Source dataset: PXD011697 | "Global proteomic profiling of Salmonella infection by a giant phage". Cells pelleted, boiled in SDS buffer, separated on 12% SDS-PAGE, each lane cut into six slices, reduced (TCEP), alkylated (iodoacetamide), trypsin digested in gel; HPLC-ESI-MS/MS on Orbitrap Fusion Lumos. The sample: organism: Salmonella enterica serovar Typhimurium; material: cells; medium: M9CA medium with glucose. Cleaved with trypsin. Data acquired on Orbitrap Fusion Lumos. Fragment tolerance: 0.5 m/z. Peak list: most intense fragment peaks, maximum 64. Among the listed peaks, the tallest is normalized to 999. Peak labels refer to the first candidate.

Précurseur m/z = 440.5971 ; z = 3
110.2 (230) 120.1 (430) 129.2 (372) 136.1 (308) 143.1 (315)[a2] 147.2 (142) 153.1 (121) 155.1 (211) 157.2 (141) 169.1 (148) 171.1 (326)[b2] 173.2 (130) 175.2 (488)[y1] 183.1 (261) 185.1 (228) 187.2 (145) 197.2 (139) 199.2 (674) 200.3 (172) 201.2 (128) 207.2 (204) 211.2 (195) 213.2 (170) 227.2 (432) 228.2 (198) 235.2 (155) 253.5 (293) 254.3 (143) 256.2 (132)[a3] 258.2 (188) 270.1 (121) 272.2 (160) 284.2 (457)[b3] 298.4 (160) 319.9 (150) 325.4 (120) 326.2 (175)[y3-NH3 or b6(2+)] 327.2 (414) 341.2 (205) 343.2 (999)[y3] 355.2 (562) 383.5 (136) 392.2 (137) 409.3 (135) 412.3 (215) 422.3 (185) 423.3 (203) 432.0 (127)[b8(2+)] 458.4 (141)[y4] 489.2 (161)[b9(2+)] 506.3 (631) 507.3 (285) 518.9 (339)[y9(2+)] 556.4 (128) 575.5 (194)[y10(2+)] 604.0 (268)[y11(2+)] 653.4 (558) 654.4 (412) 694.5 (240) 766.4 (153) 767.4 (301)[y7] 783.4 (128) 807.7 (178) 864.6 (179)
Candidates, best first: {"(+42.01)-AGIIRPVLDPAR": "good"}
Modifications: acetylation on the N-terminus
Theoretical neutral mass: 1318.7721 Da
Precursor mass error: -2.0 ppm
Bonds covered: 7 of 11
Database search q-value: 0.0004
Neutral mass: 1318.769 Da